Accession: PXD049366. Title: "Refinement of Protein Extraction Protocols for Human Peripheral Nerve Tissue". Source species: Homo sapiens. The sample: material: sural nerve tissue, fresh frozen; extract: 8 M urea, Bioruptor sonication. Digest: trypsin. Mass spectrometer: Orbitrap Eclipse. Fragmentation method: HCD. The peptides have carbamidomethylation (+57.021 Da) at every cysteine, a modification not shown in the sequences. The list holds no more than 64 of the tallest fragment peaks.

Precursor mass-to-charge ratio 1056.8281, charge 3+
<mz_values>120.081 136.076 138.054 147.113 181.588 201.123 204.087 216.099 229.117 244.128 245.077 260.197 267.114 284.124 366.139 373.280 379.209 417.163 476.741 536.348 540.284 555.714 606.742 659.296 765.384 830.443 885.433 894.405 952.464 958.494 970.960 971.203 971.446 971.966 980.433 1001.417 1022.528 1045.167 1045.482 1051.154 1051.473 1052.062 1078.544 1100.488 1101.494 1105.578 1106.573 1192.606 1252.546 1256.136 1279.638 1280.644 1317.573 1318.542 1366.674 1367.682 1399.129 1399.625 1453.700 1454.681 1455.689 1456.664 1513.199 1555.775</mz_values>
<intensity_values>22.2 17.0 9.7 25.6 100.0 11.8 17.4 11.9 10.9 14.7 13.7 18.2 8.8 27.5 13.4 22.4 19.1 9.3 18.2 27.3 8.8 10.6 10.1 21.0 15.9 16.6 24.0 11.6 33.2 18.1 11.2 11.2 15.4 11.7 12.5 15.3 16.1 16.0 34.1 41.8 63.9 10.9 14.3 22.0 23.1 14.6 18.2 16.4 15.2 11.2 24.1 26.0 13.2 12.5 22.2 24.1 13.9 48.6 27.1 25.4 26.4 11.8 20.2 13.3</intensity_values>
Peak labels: 147.113 -> y1; 260.197 -> y2; 373.280 -> y3; 536.348 -> y4; 830.443 -> y6; 958.494 -> y7; 1105.578 -> y8; 1192.606 -> y9; 1279.638 -> y10; 1366.674 -> y11; 1453.700 -> y12; 885.433 -> y15 2+; 417.163 -> b4; 659.296 -> b6; 1001.417 -> b9; 1100.488 -> b10; 1399.625 -> b13; 1367.682 -> y24-H2O 2+; 284.124 -> b3-H2O; 1051.154 -> precursor-NH3 3+; 120.081 -> F immonium; 136.076 -> Y immonium; 1101.494 -> b10 iso1; 1106.573 -> y8 iso1; 1280.644 -> y10 iso1
Peptide candidates:
1. N[+0.9840]SVDELNNNVEAVSQTSSSSFQYMYLLK, probability 95%
Modifications: deamidation on N1; Chemical formula: C136H210N34O51S; Precursor error: +0.6 ppm; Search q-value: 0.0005; Protein: Fibrinogen beta chain (FGB, P02675); Protein positions: 125-152; Protein's organism: Homo sapiens; Measured neutral mass: 3167.462 Da